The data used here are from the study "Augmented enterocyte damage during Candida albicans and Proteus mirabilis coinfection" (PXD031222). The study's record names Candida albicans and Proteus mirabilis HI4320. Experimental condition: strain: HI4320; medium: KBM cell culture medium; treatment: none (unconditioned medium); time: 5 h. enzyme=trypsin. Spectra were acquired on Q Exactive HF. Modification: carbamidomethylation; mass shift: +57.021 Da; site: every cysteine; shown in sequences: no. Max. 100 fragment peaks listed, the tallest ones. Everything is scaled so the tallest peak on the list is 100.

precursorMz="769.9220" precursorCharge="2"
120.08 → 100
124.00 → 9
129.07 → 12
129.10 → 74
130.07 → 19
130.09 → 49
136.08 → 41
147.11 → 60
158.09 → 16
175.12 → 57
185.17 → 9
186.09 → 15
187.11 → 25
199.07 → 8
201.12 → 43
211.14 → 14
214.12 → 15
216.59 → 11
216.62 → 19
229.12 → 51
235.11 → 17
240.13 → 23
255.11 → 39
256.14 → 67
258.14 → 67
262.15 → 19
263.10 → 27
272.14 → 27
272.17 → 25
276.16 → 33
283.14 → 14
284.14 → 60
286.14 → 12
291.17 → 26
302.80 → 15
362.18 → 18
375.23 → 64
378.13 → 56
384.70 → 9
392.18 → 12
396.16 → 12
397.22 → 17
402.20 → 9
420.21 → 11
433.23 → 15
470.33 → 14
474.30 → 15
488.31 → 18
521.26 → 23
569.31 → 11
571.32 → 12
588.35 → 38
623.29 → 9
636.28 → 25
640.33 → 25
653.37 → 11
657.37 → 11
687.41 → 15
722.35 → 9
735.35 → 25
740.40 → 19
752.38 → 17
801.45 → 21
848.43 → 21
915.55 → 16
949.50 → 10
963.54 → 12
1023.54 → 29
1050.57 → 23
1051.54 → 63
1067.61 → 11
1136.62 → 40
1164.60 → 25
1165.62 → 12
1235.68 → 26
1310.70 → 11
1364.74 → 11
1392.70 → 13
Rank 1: DRPLSAQPWIVEK
Estimated confidence: firm, 99%
Cleavages seen: 9 of 12 | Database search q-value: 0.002 | Species: Proteus mirabilis | Order taken from the database: D1-R2, P3-S5
Annotated peaks:
y1: 147.11
y2: 276.16
y3: 375.23
y4: 488.31
b2: 272.14
b5: 569.31
b6: 640.33
b7²⁺: 384.70
b8²⁺: 433.23
b9: 1051.54
b10: 1164.60
y1-H2O: 129.10
y1-NH3: 130.09
y2-H2O: 258.14
y5-NH3: 657.37
b2-NH3: 255.11
b8-NH3: 848.43
a9: 1023.54
a10: 1136.62
internal-PWI: 397.22
Likely interfering peptide: FDDVNTLVDTESGK [z=2] - b2 263.10, y3 291.17, b3 378.13, y4 420.21, y5 521.26, y6 636.28, y7 735.35